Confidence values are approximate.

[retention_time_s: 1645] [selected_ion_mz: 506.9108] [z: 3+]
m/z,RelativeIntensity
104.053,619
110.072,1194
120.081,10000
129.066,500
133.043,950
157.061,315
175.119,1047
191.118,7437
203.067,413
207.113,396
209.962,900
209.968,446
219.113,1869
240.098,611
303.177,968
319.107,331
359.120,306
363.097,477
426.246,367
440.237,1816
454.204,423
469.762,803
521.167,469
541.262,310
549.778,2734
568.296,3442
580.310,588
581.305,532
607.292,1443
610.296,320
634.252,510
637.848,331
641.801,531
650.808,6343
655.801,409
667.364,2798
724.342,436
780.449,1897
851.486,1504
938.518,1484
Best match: AFSDC[+57.0215]SALVQHQR
Conf.: firm, 99%
PTMs: carbamidomethylation on C5
Formula: C63H99N21O21S
Backbone bonds with an ion: 12 of 12
Protein: Zinc finger protein 79 (ZNF79, Q15937)
Residues: 285-297
Order not fixed by the main ion series: none
Explained peaks: {"175.119": "y1", "303.177": "y2", "440.237": "y3", "568.296": "y4", "667.364": "y5", "780.449": "y6", "851.486": "y7", "426.246": "y7 2+", "938.518": "y8", "469.762": "y8 2+", "549.778": "y9 2+", "607.292": "y10 2+", "650.808": "y11 2+", "724.342": "y12 2+", "219.113": "b2", "541.262": "y9-NH3 2+", "641.801": "y11-H2O 2+", "191.118": "a2", "203.067": "internal SD", "319.107": "internal C[+57.0215]SA", "363.097": "internal SDC[+57.0215]", "110.072": "imm H", "120.081": "imm F", "133.043": "imm C(cam)"}

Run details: organism=Homo sapiens. The sample: strain: U2OS; material: cells; method: Q Exactive HF; fraction: F4. Digestion of the proteins employed trypsin. Fragmentation type: HCD.